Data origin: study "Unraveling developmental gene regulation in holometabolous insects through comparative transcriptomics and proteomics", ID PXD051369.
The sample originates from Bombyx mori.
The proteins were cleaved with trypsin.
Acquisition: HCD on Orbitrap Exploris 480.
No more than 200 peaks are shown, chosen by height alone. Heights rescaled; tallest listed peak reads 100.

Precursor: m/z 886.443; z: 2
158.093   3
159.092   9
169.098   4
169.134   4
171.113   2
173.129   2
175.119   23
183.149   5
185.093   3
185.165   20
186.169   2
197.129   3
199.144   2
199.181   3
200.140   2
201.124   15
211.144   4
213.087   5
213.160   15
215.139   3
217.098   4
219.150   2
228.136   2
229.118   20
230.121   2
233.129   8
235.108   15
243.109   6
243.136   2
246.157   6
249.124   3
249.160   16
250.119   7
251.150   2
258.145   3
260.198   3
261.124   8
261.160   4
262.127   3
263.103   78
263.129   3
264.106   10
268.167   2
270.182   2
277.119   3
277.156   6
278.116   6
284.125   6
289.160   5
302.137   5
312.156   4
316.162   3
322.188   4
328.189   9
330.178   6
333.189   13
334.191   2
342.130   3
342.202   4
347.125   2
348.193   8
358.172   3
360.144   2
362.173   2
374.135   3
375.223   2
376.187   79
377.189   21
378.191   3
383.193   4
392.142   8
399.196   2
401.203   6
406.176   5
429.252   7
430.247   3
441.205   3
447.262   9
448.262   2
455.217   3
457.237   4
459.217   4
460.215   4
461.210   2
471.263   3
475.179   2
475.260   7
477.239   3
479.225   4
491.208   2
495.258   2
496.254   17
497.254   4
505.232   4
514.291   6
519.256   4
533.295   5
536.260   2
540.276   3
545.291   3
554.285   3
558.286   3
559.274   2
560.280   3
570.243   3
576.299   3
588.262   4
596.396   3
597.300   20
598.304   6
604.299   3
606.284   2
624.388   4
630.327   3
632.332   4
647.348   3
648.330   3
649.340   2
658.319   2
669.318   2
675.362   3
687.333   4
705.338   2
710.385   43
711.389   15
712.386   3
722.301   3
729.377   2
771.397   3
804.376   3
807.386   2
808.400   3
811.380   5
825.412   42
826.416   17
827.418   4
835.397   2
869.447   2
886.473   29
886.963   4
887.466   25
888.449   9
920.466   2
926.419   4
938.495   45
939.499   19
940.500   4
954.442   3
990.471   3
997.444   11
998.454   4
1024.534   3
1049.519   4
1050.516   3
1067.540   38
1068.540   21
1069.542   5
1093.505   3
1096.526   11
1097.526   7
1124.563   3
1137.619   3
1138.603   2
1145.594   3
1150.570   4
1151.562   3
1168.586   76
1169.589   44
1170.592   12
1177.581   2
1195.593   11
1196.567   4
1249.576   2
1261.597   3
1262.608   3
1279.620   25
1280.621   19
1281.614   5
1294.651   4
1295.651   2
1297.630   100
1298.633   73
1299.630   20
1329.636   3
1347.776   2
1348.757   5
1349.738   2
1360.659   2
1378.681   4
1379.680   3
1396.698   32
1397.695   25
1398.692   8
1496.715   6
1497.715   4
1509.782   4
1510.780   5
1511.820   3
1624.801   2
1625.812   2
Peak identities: 175.12 y1 +R | 246.16 y2 +A | 333.19 y3 +S | 496.25 y4 +Y | 597.30 y5 +T | 710.39 y6 +L | 825.41 y7 +D | 938.50 y8 +L | 1067.54 y9 +E | 1168.59 y10 +T | 1297.63 y11 +E | 1396.70 y12 +V | 1509.78 y13 +L | 1624.80 y14 +D | 263.10 b2 +FD | 376.19 b3 +L | 475.26 b4 +V | 604.30 b5 +E | 158.09 y1-17 | 316.16 y3-17 | 479.23 y4-17 | 1049.52 y9-18 | 1150.57 y10-18 | 1279.62 y11-18 | 1378.68 y12-18 | 687.33 b6-18 | 235.11 a2 | 348.19 a3 | 447.26 a4 | 185.17 int(LV-28) | 197.13 int(LT-18) | 201.12 int(DL-28) | 213.16 int(LV) | 215.14 int(LT) | 229.12 int(DL) | 243.14 int(EL) | 328.19 int(DLV) | 342.20 int(LVE) | 186.17 int(LV-28) iso1 | 230.12 int(DL) iso1 | 264.11 b2 iso1 | 334.19 y3 iso1 | 377.19 b3 iso1 | 378.19 b3 iso2 | 448.26 a4 iso1 | 497.25 y4 iso1 | 598.30 y5 iso1 | 711.39 y6 iso1 | 712.39 y6 iso2 | 826.42 y7 iso1 | 827.42 y7 iso2 | 939.50 y8 iso1 | 940.50 y8 iso2 | 1050.52 y9-18 iso1 | 1068.54 y9 iso1 | 1069.54 y9 iso2 | 1169.59 y10 iso1 | 1170.59 y10 iso2 | 1280.62 y11-18 iso1 | 1281.61 y11-18 iso2 | 1298.63 y11 iso1 | 1299.63 y11 iso2 | 1379.68 y12-18 iso1 | 1397.70 y12 iso1 | 1398.69 y12 iso2 | 1510.78 y13 iso1 | 1625.81 y14 iso1
Ranked matches:
- FDLVETELDLTYSAR, probability 0.99
Elemental formula: C79H122N18O28
Theoretical neutral mass: 1770.8676 Da
Explained intensity: 68%
Bond coverage: 14 of 14
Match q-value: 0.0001
From protein: Glucose-6-phosphate 1-dehydrogenase (101746394, A0A8R2AV25)